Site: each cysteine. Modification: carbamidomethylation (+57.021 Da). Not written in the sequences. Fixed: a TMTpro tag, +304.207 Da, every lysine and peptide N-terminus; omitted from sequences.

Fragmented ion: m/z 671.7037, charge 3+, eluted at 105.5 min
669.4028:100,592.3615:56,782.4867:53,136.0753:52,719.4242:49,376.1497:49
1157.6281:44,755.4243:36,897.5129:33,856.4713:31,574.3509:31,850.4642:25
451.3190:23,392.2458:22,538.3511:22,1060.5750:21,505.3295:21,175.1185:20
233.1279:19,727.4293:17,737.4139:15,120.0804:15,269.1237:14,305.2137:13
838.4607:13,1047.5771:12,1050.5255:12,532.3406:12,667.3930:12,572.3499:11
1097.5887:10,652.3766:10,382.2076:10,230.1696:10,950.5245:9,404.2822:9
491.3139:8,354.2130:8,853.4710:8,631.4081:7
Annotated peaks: Imm-Y = 136.08, y1 = 175.12, int. PGN = 269.12, intact tag = 305.21, int. PYD = 376.15, int. LPGN = 382.21, b1 = 392.25, b2 = 505.33, y5 = 572.35, b3-H2O = 574.35, b3 = 592.36, y6-NH3 = 652.38, y6 = 669.40, a4 = 727.43, b4-H2O = 737.41, b4 = 755.42, y7 = 782.49, b5-H2O = 838.46, b5 = 856.47, y8 = 897.51, y9 = 1060.58, y10 = 1157.63
Peptide call: SISYTPYDLPGNLLR (prob. 99%)
Molecular formula: C86[13C]7H146N20[15N]2O27
Theoretical neutral mass: 2012.0903 Da
Matched intensity: 71%
Backbone bonds with an ion: 11 of 14
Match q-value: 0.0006
Protein: Leucine-rich repeat-containing protein 58 (Lrrc58, Q3UGP9)
Organism: Mus musculus
Measured neutral mass: 2012.089 Da

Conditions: Species sampled: Mus musculus. Proteolysis: trypsin. The instrument used was Orbitrap Fusion Lumos.